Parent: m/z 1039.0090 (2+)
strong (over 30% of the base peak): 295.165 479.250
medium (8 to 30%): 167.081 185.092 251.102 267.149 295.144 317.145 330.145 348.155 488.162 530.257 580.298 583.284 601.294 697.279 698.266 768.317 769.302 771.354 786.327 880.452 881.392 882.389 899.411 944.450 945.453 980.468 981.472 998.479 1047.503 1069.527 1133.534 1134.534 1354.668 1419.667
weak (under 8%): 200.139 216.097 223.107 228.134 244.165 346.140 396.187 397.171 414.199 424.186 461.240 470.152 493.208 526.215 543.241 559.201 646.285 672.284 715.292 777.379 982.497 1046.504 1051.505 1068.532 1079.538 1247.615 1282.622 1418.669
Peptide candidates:
1. QVADEGDALVAGGVSQTPSYL (prob. 99%)
Mass error: +1.1 ppm
Share of listed intensity explained: 62%
Cleavages seen: 11 of 20
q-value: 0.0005
Organism: Homo sapiens
Observed mass: 2076.003 Da
Peptide ends: one end was not made by the enzyme
Residues the ladder does not order: Q1-V2, A3-D4, G6-D7, A11-V14, S15-Q16, P18-S19, Y20-L21
Annotated peaks: 295.165 y2; 479.250 y4; 580.298 y5; 1079.538 y11; 228.134 b2; 414.199 b4; 543.241 b5; 715.292 b7; 786.327 b8; 899.411 b9; 998.479 b10; 1282.622 b14; 461.240 y4-H2O; 777.379 y7-H2O; 396.187 b4-H2O; 397.171 b4-NH3; 526.215 b5-NH3; 697.279 b7-H2O; 698.266 b7-NH3; 768.317 b8-H2O; 769.302 b8-NH3; 881.392 b9-H2O; 882.389 b9-NH3; 980.468 b10-H2O; 1051.505 b11-H2O; 200.139 a2; 167.081 int. PS-H2O; 185.092 int. PS; 216.097 int. SQ; 223.107 int. SY-CO; 251.102 int. SY; 317.145 int. SQT; 330.145 int. PSY-H2O; 348.155 int. PSY; 981.472 b10-H2O+i

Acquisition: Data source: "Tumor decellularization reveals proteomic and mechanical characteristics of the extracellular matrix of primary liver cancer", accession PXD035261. Source species: Homo sapiens. The study characterizes the extracellular matrix of primary liver cancers (hepatocellular carcinoma and cholangiocarcinoma) by decellularizing tumor and adjacent liver tissue and profiling the matrix proteome, alongside mechanical testing. Tumor and adjacent non-tumor matrix scaffolds from patients were analyzed by label-free proteomics, some with repeat injections. Protein cleavage by trypsin. Fragmentation by HCD; spectra measured on Orbitrap Fusion Lumos.